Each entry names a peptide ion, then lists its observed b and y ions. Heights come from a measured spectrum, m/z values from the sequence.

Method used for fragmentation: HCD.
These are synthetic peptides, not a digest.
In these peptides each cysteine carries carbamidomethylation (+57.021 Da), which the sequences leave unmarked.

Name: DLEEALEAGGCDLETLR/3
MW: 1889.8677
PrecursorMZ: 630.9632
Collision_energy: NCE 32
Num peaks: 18
175.119 375 y1
229.118 473 b2
288.203 55 y2
389.251 455 y3
453.721 386 y7^2+
487.203 120 b4
510.743 35 y9^2+
518.293 999 y4
546.261 197 y10^2+
558.241 215 b5
671.325 146 b6
746.404 474 y6
906.435 415 y7
928.426 38 b9
963.456 118 y8
1020.478 186 y9
1091.515 820 y10
1220.558 17 y11

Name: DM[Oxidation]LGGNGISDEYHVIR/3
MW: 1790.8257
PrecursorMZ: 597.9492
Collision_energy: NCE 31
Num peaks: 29
175.119 419 y1
262.669 46 y4^2+
263.070 999 b2
288.203 199 y2
344.200 40 y5^2+
376.154 58 b3
387.271 158 y3
408.722 60 y6^2+
433.175 3 b4
466.235 15 y7^2+
509.751 278 y8^2+
524.330 282 y4
566.293 152 y9^2+
594.804 119 y10^2+
604.240 4 b6
651.826 10 y11^2+
661.261 14 b7
680.336 43 y12^2+
687.394 153 y5
708.847 222 y13^2+
774.345 5 b8
809.364 6 b15^2+
816.436 133 y6
931.463 234 y7
1018.495 746 y8
1131.579 116 y9
1188.601 88 y10
1359.665 3 y12
1416.687 7 y13

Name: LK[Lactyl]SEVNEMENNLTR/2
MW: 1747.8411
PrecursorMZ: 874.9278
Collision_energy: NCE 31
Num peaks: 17
175.119 786 y1
276.167 73 y2
314.207 999 b2
401.239 350 b3
503.294 110 y4
629.350 51 b5
746.379 348 y6
787.872 65 b13^2+
872.436 39 b7
877.420 157 y7
1003.477 122 b8
1006.462 191 y8
1120.505 614 y9
1219.574 427 y10
1246.562 29 b10
1348.616 291 y11
1435.648 894 y12

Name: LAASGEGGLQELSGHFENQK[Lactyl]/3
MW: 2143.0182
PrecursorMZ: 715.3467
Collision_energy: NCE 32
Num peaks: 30
110.071 432 y1^2+
185.128 999 b2
256.166 160 b3
343.198 116 b4
347.193 23 y2
466.217 28 y7^2+
509.733 11 y8^2+
590.278 42 y4
630.796 4 y10^2+
694.826 56 y11^2+
704.347 34 b15^2+
737.346 61 y5
751.368 71 y12^2+
777.881 14 b16^2+
779.878 135 y13^2+
808.389 242 y14^2+
842.402 16 b17^2+
872.910 36 y15^2+
874.405 90 y6
901.421 217 y16^2+
931.427 217 y7
944.937 240 y17^2+
963.453 44 b19^2+
980.456 296 y18^2+
1015.974 71 y19^2+
1018.459 245 y8
1131.543 146 y9
1260.585 87 y10
1388.644 76 y11
1558.750 8 y13

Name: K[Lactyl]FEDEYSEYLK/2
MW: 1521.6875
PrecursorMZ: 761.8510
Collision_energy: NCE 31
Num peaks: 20
147.113 760 y1
260.197 345 y2
348.192 616 b2
361.156 28 b5^2+
423.260 472 y3
477.234 342 b3
486.203 106 b7^2+
552.303 340 y4
588.259 40 y9^2+
592.261 257 b4
639.335 283 y5
661.793 20 y10^2+
721.304 119 b5
802.398 191 y6
884.367 11 b6
931.441 219 y7
1046.468 494 y8
1100.442 21 b8
1175.510 999 y9
1322.579 374 y10

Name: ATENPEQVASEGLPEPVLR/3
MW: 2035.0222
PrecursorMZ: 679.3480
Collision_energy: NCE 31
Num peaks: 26
173.092 109 b2
175.119 262 y1
242.666 27 y4^2+
288.203 114 y2
355.713 147 y6^2+
387.271 10 y3
412.255 29 y7^2+
484.324 333 y4
633.856 19 y12^2+
642.273 48 b6
710.420 999 y6
762.407 6 y14^2+
770.332 95 b7
810.933 15 y15^2+
869.400 99 b8
880.525 101 y8
932.476 8 y17^2+
940.437 49 b9
1027.469 30 b10
1096.600 70 y10
1167.637 22 y11
1213.533 97 b12
1266.705 11 y12
1326.617 21 b13
1523.806 11 y14
1552.713 11 b15

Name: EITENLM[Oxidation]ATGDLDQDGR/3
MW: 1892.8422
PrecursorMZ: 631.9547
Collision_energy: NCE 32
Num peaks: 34
174.087 10 y3^2+
175.119 114 y1
232.140 601 y2
238.117 25 y4^2+
243.134 259 b2
295.630 18 y5^2+
344.182 19 b3
347.167 180 y3
352.172 52 y6^2+
438.196 19 y8^2+
473.224 31 b4
475.226 581 y4
488.720 39 y9^2+
524.239 38 y10^2+
587.267 206 b5
590.253 876 y5
597.756 16 y11^2+
654.298 30 y12^2+
700.351 221 b6
703.337 422 y6
711.320 12 y13^2+
775.841 6 y14^2+
818.364 303 y7
826.365 6 y15^2+
847.387 38 b7
875.385 999 y8
918.424 30 b8
976.433 331 y9
1019.471 19 b9
1047.470 315 y10
1191.520 30 b11
1194.505 71 y11
1304.604 2 b12
1421.633 6 y13

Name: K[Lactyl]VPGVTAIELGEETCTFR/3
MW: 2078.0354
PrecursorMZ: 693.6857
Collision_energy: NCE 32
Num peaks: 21
175.119 875 y1
322.187 318 y2
327.695 169 b6^2+
363.213 77 b7^2+
397.245 189 b3
419.755 402 b8^2+
423.235 359 y3
471.703 242 y7^2+
484.277 191 b9^2+
553.334 201 b5
654.382 232 b6
698.372 30 b13^2+
725.419 999 b7
828.911 94 b15^2+
838.503 420 b8
942.399 33 y7
967.546 870 b9
999.420 694 y8
1137.651 32 b11
1266.694 28 b12
1425.668 75 y12